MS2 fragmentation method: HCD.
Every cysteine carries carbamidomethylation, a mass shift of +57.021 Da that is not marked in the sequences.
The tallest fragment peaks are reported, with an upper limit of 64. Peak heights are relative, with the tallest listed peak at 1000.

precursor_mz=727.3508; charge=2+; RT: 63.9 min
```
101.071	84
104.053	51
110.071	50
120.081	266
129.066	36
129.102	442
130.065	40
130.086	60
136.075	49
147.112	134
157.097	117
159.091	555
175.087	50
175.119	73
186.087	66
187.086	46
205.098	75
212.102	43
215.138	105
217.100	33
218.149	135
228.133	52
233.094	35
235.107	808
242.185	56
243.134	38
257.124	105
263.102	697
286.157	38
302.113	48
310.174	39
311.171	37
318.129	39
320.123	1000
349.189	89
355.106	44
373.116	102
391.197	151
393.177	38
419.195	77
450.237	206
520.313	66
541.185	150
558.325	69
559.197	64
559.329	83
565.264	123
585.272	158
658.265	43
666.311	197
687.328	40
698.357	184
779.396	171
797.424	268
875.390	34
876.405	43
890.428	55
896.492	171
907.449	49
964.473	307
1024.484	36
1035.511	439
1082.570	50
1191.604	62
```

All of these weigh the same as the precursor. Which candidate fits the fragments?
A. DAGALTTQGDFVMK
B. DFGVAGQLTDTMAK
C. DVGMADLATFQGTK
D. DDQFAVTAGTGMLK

DFGVAGQLTDTMAK (B). How many b and y ions does each candidate match? 1 for A, 14 for B, 1 for C and 1 for D.

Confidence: almost certain, 99%
Fragment matches:
imm. Q 101.071
imm. M 104.053
imm. F 120.081
internal AG 129.066
y1-H2O+ 129.102
y1-NH3+ 130.086
y1+ 147.112
internal GV 157.097
internal GQ 186.087
internal FG 205.098
internal LT 215.138
y2+ 218.149
internal GVA 228.133
internal TM 233.094
a2+ 235.107
internal AGQ 257.124
b2+ 263.102
b3-H2O+ 302.113
internal TDT 318.129
b3+ 320.123
y3+ 349.189
a4+ 391.197
b4+ 419.195
y4+ 450.237
y5+ 565.264
y6+ 666.311
y7+ 779.396
y8-NH3+ 890.428
y8+ 907.449
y9+ 964.473
y10+ 1035.511
y12+ 1191.604